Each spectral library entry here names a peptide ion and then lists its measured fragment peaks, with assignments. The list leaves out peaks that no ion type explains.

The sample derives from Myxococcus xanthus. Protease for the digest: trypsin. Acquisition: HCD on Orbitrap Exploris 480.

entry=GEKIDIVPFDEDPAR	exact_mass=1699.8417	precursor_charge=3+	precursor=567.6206
297.155;6 = b3-H2O+
315.168;6 = b3+
342.202;6 = int IDI
343.209;97 = y3+
360.155;17 = int PFD
428.251;11 = b4+
458.234;16 = y4+
473.718;91 = y8++
525.270;5 = b5-H2O+
543.277;32 = b5+
628.369;11 = a6+
638.349;8 = b6-H2O+
656.360;71 = b6+
702.303;71 = y6+
727.432;11 = a7+
755.432;51 = b7+
849.373;57 = y7+
946.426;100 = y8+
//
Chance of being right: 99%

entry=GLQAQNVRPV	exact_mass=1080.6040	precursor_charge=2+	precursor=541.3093
271.175;2 = a3+
281.160;1 = b3-H2O+
299.171;26 = b3+
328.161;2 = int QAQ
342.214;2 = a4+
354.214;1 = y3-NH3+
356.708;1 = y6++
370.210;12 = b4+
371.241;33 = y3+
456.256;4 = y8++
470.309;16 = y4+
498.275;4 = int QNVR
532.302;2 = parent-H2O++
567.320;2 = y5-NH3+
584.351;40 = y5+
695.384;9 = y6-NH3+
711.375;2 = b7+
712.410;51 = y6+
766.421;4 = y7-NH3+
783.446;100 = y7+
850.453;2 = b8-NH3+
867.478;18 = b8+
894.478;17 = y8-NH3+
911.506;30 = y8+
//
Chance of being right: 99%

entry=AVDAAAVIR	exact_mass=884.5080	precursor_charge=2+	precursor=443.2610
258.107;4 = int DAA
258.145;4 = a3+
271.175;9 = y2-NH3+
286.142;13 = b3+
288.202;8 = y2+
313.187;5 = int AAAV
329.146;6 = int DAAA
387.271;7 = y3+
458.310;13 = y4+
481.236;9 = b6-H2O+
529.347;21 = y5+
600.383;25 = y6+
715.411;100 = y7+
//
Chance of being right: 99%